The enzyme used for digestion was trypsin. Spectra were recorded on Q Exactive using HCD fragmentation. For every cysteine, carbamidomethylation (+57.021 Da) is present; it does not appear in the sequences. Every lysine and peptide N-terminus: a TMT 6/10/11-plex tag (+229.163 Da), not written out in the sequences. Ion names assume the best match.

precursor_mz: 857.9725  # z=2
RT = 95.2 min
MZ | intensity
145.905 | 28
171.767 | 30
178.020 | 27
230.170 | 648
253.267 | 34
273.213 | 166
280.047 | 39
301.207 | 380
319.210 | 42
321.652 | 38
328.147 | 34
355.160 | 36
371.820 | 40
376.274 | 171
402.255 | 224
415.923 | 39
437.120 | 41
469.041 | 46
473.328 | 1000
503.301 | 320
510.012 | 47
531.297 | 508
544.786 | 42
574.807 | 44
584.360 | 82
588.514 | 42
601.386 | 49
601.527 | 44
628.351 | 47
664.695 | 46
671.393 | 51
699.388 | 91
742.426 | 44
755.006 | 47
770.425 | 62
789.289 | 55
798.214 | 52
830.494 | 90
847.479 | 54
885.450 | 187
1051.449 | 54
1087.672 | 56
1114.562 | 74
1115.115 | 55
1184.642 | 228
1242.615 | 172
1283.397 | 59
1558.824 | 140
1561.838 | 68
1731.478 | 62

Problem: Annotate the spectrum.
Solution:
y2	473.328
whole tag	230.170
b3	531.297
b1	301.207
a3	503.301
y10	1184.642
b2	402.255
b7	885.450
b11	1242.615
y1	376.274
a1	273.213
b5	699.388
y6	830.494
y3-NH3	584.360
b10	1114.562
b6	770.425
a5	671.393
y3	601.386
b4	628.351
a6	742.426
int(PAAD)	355.160
int(TEP)	328.147

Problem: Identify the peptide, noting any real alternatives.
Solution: ATEPAADTGAQPK
Chance of being right: 0.99

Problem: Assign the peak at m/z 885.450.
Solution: The identity of the m/z 885.450 peak is b7: the first 7 residues (ATEPAAD), charge 1+.